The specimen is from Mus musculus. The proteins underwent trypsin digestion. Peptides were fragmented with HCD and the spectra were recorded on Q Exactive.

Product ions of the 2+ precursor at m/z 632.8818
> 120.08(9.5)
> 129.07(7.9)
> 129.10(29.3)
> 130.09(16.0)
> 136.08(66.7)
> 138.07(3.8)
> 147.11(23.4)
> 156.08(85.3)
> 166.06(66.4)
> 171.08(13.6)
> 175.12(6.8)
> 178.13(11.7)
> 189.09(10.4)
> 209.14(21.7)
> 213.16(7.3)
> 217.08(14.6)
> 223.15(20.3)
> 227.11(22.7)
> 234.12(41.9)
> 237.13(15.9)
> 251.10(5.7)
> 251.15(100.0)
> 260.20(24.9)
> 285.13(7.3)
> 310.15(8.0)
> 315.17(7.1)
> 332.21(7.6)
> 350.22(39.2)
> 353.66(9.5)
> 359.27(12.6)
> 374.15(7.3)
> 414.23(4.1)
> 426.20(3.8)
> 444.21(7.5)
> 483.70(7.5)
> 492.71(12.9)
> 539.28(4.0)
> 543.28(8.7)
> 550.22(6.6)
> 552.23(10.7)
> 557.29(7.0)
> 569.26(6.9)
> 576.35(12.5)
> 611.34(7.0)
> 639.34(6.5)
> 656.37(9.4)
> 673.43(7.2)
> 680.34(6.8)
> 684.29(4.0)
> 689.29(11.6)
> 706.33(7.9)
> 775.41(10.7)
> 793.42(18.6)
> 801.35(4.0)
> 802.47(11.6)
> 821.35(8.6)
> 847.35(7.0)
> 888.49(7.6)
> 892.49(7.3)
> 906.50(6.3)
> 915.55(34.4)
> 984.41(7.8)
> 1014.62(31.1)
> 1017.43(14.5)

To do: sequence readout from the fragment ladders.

Since the precursor at m/z 632.8818 has charge 2+, its neutral mass is 1263.749 Da.

Reading from the C-terminal end, the y series starts at water plus a proton (19.018):
y1 147.11: +128.09 = K
y2 260.20: +113.09 = L/I
y3 359.27: +99.07 = V
y? 673.43: +314.16 = possibly K + W (order not shown)
y? 802.47: +129.04 = E
y? 915.55: +113.08 = L/I
y? 1014.62: +99.07 = V
Final y -> MH+: 250.14 = possibly H + L/I (order not shown)

b-ion ladder, read starting at the N-terminus, from a single proton (1.007):
b2 251.15: +250.14 = possibly H + L/I (order not shown)
b3 350.22: +99.07 = V
b? 793.42: +443.20 = a gap, not read here
b? 906.50: +113.08 = L/I
Remaining mass between the last b ion and MH+ - H2O: 340.25 = a gap, not read here

b 793.42 plus y 673.43 differs from the neutral mass plus two protons by 201.09 = possibly N + S (order not shown)

So far the sequence reads <250.14>VLE<201.09>LVLK, with masses in place of the unread parts. Any L could be I.

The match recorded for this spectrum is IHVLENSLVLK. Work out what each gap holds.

250.14 Da is IH, whose residues add up to 250.143.
201.09 Da is NS, whose residues add up to 201.075.
Calculated mass 1263.755 Da; observed 1263.749 Da.

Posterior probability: 0.99
Peak identities: 147.11 is y1 | 260.20 is y2 | 359.27 is y3 | 673.43 is y6 | 802.47 is y7 | 915.55 is y8 | 1014.62 is y9 | 576.35 is y10^2 | 251.15 is b2 | 350.22 is b3 | 793.42 is b7 | 906.50 is b8 | 129.10 is y1-H2O | 130.09 is y1-NH3 | 332.21 is b3-H2O | 775.41 is b7-H2O | 888.49 is b8-H2O | 223.15 is a2 | 315.17 is NSL internal | 414.23 is NSLV internal | 444.21 is LENS internal